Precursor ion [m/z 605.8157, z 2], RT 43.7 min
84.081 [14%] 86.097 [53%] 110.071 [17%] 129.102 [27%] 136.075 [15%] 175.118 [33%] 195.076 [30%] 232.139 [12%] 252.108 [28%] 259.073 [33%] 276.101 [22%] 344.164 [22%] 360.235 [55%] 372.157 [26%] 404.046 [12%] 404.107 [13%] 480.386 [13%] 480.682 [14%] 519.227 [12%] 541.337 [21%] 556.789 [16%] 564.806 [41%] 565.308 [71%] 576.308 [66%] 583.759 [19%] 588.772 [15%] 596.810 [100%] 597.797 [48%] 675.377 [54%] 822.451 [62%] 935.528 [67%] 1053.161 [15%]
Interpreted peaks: 596.810 precursor-H2O++, 935.528 y8, 576.308 y5, 822.451 y7, 360.235 y3, 675.377 y6, 86.097 imm L/I, 259.073 b2-NH3, 175.118 y1, 372.157 b3-NH3, 276.101 b2, 84.081 imm K-NH3, 519.227 b4-NH3, 232.139 y2
Interpretation: QM(ox)IFVTDKGR (prob. 0.99)
Mods: oxidation on M2; Molecular formula: C52H87N15O16S; Matched intensity: 58%; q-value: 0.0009; Source protein: Zymogen granule membrane protein 16 (Zg16, Q8K0C5); Position in protein: 107-116; Precursor neutral mass: 1209.617 Da

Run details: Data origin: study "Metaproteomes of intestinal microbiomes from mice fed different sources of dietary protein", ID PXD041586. The peptides result from digestion with trypsin. Fragment spectra were generated by HCD and measured on Q Exactive HF.